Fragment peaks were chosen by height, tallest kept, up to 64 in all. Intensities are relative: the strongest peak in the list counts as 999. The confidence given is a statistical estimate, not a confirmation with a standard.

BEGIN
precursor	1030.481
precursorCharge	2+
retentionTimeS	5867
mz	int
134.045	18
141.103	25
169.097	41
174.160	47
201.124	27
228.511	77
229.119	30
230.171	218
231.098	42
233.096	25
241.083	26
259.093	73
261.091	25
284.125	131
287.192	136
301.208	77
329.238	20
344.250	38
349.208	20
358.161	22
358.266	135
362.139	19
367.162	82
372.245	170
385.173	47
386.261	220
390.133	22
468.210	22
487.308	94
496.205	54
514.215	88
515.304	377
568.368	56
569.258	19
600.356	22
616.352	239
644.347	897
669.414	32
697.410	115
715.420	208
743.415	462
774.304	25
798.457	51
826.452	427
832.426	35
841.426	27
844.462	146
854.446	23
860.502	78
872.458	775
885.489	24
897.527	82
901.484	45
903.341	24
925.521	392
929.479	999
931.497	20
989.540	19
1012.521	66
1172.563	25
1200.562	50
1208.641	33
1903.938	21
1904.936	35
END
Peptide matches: {"[TMT6plex]-AAPVEEVPADTEMEEVD": "almost certain"}
Calculated mass: 2058.9506 Da
Bond coverage: 8 of 16
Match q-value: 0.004
Fragment assignments: 134.045 y1, 230.171 cleaved tag, 301.208 b1, 344.250 a2, 372.245 b2, 568.368 b4, 669.414 a5, 697.410 b5, 798.457 a6, 826.452 b6, 897.527 a7, 925.521 b7, 1208.641 b10

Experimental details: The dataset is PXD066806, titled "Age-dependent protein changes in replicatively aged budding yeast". Sample species: Saccharomyces cerevisiae. Nuclei isolated with a kit, bead-beaten in urea buffer, reduced, alkylated, methanol/chloroform precipitated, trypsin digested, C18 desalted, TMT labelled and pooled; nano C18 LC, 2 h gradient, Q Exactive HF-X, HCD MS2. Sample details: strain: BY4743 (diploid); material: isolated nuclei. Enzyme used for proteolysis: trypsin.